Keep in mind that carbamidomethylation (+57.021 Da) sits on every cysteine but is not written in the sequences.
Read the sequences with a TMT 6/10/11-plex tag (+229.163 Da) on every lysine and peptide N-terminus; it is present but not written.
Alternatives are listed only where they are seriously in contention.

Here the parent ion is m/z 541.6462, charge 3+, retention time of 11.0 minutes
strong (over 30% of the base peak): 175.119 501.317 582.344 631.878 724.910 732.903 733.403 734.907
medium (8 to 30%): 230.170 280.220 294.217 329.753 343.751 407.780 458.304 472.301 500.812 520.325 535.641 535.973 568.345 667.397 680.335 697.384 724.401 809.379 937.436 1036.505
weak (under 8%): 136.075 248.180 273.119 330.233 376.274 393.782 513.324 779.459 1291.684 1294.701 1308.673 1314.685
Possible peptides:
#1 KVQEGYVADR (very strong)
Monoisotopic mass: 1621.9194 Da
Error: -1.6 ppm
Species: Chaetomium thermophilum
Neutral mass: 1621.917 Da
Identified fragments:
  136.075 imm. Y
  175.119 y1
  230.170 intact tag
  273.119 y2-NH3
  294.217 b1^2+
  343.751 b2^2+
  407.780 b3^2+
  472.301 b4^2+
  500.812 b5^2+
  535.641 parent-H2O^3+
  535.973 parent-NH3^3+
  582.344 b6^2+
  631.878 b7^2+
  667.397 b8^2+
  680.335 y6
  724.910 b9^2+
  809.379 y7
  937.436 y8
  1036.505 y9

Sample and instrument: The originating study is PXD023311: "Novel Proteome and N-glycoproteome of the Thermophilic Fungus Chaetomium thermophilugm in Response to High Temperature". The sample analysed here came from Thermochaetoides thermophila. Recorded for this sample: strain: CGMCC 3.17990; material: mycelium; medium: CCM medium; time: 3 days growth; temperature: 30, 50 and 55 °C mixed in one TMT set; fraction: 18. Digestion protease: trypsin. Instrument: Q Exactive Plus, HCD.